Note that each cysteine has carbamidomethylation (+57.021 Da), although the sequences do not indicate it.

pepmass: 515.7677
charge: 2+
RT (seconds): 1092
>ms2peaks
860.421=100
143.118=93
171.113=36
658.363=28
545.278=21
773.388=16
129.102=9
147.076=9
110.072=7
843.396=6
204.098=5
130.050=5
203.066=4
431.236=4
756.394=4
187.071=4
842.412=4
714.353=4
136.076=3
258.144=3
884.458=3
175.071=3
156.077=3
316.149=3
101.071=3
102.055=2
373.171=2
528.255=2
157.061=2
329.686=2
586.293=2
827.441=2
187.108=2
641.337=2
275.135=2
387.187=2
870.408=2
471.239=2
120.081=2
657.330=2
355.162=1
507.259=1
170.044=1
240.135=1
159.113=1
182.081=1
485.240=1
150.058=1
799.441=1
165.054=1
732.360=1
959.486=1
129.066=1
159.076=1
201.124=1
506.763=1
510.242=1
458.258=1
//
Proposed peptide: AVSDLNRAGQ
Chance of being right: 0.99
Explained intensity: 88% | Backbone bonds with an ion: 9 of 9 | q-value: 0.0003 | Protein's organism: Homo sapiens | Cleavage: one end was not made by the enzyme | Residues the ladder does not order: none
Peak identities: Q immonium (101.071), y1-18 (129.066), y1-17 (130.050), a2 (143.118), y1 (147.076), internal-VS-28 (159.113), b2 (171.113), internal-SD-28 (175.071), y2-17 (187.071), internal-VS (187.108), internal-SD (203.066), y2 (204.098), b3-18 (240.135), b3 (258.144), y3 (275.135), internal-SDL (316.149), y6(2+) (329.686), b4-18 (355.162), b4 (373.171), y4 (431.236), y9-18(2+) (471.239), precursor-18(2+) (506.763), y5-17 (528.255), y5 (545.278), y6-17 (641.337), y6 (658.363), b7 (756.394), y7 (773.388), a8 (799.441), b8 (827.441), y8-18 (842.412), y8-17 (843.396), y8 (860.421), b9 (884.458), y9 (959.486)

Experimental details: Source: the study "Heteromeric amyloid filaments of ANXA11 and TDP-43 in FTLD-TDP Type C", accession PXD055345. The sample was prepared from Homo sapiens. Recorded for this sample: material: prefrontal cortex, sarkosyl-insoluble filament extract; clinical group: FTLD-TDP type C; extract: sarkosyl-insoluble, chymotrypsin digest; fraction: 1. Cleaved with chymotrypsin. For these measurements the instrument was Q Exactive Plus and fragmentation was done by HCD.